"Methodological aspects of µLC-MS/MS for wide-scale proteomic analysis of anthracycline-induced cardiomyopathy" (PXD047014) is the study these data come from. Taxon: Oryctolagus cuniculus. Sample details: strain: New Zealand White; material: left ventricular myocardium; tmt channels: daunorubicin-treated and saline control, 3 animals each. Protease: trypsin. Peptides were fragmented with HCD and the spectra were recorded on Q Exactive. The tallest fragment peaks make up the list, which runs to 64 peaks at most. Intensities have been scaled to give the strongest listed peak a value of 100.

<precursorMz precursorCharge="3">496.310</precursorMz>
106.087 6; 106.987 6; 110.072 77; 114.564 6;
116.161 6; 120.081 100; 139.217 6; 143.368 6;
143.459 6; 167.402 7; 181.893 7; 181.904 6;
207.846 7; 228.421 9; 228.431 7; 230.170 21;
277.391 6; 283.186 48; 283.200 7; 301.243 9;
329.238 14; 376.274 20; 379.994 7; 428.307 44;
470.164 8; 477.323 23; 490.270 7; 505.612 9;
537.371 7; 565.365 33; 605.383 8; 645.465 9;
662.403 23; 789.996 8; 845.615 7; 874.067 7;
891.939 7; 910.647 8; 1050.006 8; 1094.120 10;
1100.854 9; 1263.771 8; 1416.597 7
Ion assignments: y1 +K[+229.1629] 376.274; y2 +T 477.323; y3 +Q 605.383; y4 +G 662.403; b1 +[+229.1629]-V 329.238; b2 +V 428.307; b3 +H 565.365; b3^2+ 283.186; a1 301.243; a3 537.371; H immonium 110.072; F immonium 120.081; cleaved tag 230.170
Peptide: [+229.1629]-VVHFLGQTK[+229.1629] (99%)
PTMs: a TMT 6/10/11-plex tag on the N-terminus and a TMT 6/10/11-plex tag on K9; Chemical formula: C64[13C]8H117N15[15N]2O16; Calculated monoisotopic mass: 1485.9073 Da; Matched intensity: 66%; Neutral mass: 1485.908 Da